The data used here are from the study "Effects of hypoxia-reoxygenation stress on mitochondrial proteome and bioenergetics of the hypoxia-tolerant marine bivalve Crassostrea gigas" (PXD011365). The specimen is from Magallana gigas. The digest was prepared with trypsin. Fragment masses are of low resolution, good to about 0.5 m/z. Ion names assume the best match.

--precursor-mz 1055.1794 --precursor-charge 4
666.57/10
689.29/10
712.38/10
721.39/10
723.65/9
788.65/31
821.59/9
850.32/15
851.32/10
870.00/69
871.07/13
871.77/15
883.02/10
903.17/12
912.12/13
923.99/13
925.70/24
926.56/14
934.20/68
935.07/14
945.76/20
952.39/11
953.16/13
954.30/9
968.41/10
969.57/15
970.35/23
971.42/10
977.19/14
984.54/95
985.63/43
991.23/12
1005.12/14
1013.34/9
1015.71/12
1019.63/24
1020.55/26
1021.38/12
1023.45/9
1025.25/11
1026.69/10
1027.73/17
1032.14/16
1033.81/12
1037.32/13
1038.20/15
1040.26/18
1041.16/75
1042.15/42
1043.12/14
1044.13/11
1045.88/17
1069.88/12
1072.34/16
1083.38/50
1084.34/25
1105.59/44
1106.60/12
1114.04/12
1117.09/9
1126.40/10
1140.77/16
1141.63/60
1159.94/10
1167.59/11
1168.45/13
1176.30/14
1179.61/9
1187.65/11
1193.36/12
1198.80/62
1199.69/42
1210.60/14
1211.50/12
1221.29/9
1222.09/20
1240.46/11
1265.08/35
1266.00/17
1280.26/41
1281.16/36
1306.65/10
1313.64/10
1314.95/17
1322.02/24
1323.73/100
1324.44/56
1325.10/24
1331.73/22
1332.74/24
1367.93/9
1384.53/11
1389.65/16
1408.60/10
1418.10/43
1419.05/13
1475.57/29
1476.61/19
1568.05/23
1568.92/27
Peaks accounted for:
  1332.74 y11
  788.65 y13++ +EN
  870.00 y14++ +Y
  934.20 y15++ +Q
  984.54 y16++ +T
  1041.16 y17++ +L
  1105.59 y18++ +E
  1198.80 y20++ +DA
  1280.26 y21++ +Y
  1323.73 y22++ +S
  1568.05 y27++
  970.35 b8
  1083.38 b9 +I
  1384.53 b12 +GEN[+0.9840]
  721.39 b13++ +G
  969.57 b17++
  1005.12 b18++ +A
  1322.02 b23++
  971.42 b8 13C
  1084.34 b9 13C
Match: EHESEENDIGEN[+0.9840]GMSYDAELTQYENAEDMARPEEER
Probability: 30%
Not ruled out: EHESEENDIGENGMSYDAELTQ[+0.9840]YENAEDMARPEEER, probability 5%; EHESEEN[+0.9840]DIGENGMSYDAELTQYENAEDMARPEEER, probability 5%
Measured neutral mass: 4216.688 Da